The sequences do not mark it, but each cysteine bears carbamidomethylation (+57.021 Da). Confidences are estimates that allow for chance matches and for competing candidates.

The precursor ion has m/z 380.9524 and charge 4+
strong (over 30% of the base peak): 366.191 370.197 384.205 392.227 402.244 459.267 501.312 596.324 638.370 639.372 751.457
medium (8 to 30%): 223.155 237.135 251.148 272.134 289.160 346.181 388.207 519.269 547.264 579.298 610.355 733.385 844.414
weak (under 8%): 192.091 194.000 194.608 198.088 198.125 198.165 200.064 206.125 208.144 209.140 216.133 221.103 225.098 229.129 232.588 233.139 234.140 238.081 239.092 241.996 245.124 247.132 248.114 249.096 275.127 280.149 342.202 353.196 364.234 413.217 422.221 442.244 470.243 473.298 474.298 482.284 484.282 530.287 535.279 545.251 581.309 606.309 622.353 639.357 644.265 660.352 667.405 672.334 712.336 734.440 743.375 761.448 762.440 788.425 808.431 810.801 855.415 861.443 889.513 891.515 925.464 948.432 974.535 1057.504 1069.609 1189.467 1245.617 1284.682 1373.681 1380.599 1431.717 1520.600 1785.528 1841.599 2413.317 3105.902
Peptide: HVFYLQHHLNGR
Confidence: 85%
Alternative assignments: HVFYLQHHLGNR (confidence 10%)
The peaks leave doubt about the order of one residue pair.
Modifications: none
Calculated monoisotopic mass: 1519.7797 Da
Precursor mass error: +0.5 ppm
Explained intensity: 38%
Cleavages seen: 8 of 11
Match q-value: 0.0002
Protein match: Protein prenyltransferase alpha subunit repeat containing 1 (Ptar1, A0A494B9V8)
Location: 313-324
Neutral mass: 1519.780 Da
Order not shown by the fragments: H1-V2, N10-R12
Assigned peaks (top candidate): y5 (596.324) | b3-H2O (366.191) | y4 (459.267) | b3 (384.205) | b4 (547.264) | y3 (346.181) | y6 (733.385) | internal HHL (388.207) | a4 (519.269) | y7-NH3 (844.414) | y5-NH3 (579.298) | b2 (237.135) | b5 (660.352) | y4-NH3 (442.244) | a2 (209.140) | y7 (861.443) | y10 (1284.682) | b7 (925.464) | y8 (974.535)

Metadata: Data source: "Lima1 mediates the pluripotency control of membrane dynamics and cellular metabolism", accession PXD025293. The sample was obtained from Mus musculus. The sample: treatment: proximity-dependent biotinylation of Lima1 interactors; extract: anti-biotin antibody enrichment of biotinylated peptides. Digest: trypsin. The experiment used timsTOF Pro as its mass spectrometer. Fragments with a clear isotope pattern were recalculated as singly charged ions.